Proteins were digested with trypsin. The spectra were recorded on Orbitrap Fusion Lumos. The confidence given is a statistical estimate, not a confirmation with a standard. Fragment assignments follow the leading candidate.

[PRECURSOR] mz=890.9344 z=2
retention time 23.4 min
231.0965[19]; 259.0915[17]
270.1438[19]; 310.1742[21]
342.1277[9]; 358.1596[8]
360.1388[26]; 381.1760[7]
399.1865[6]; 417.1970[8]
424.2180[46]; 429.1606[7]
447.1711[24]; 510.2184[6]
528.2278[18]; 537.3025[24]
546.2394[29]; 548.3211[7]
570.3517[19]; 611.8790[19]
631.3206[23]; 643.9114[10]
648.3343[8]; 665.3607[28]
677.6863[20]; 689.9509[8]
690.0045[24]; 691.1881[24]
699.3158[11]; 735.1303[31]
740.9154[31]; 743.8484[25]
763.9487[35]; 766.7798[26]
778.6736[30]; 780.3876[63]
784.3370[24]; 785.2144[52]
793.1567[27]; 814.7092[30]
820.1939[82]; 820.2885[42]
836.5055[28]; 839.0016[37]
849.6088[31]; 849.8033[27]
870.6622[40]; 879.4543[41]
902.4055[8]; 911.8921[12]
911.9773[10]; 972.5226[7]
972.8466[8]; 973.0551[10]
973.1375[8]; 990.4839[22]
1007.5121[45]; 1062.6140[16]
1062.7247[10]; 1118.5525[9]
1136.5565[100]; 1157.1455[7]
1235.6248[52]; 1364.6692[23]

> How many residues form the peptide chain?
15 residues.

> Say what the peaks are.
[(270.1438, "b3-H2O"), (310.1742, "y2"), (342.1277, "TEE-H2O internal"), (358.1596, "EEV internal"), (360.1388, "TEE internal"), (399.1865, "b4-H2O"), (417.1970, "b4"), (424.2180, "y3"), (447.1711, "STEE internal"), (528.2278, "b5-H2O"), (537.3025, "y4"), (546.2394, "b5"), (648.3343, "y5-NH3"), (665.3607, "y5"), (780.3876, "y6"), (879.4543, "y7"), (902.4055, "b8"), (990.4839, "y8-NH3"), (1007.5121, "y8"), (1118.5525, "y9-H2O"), (1136.5565, "y9"), (1235.6248, "y10"), (1364.6692, "y11")]

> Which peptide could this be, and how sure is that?
1. VSTEEVEQVDQLNYK | confident, 99%

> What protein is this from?
Outer-arm dynein gamma (SS50377_25678, A0A9P8RWI0), residues 1363 to 1377 (not unique: other genes encoding it, 1).

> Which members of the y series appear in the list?
y2, y3, y4, y5, y6, y7, y8, y9, y10 and y11.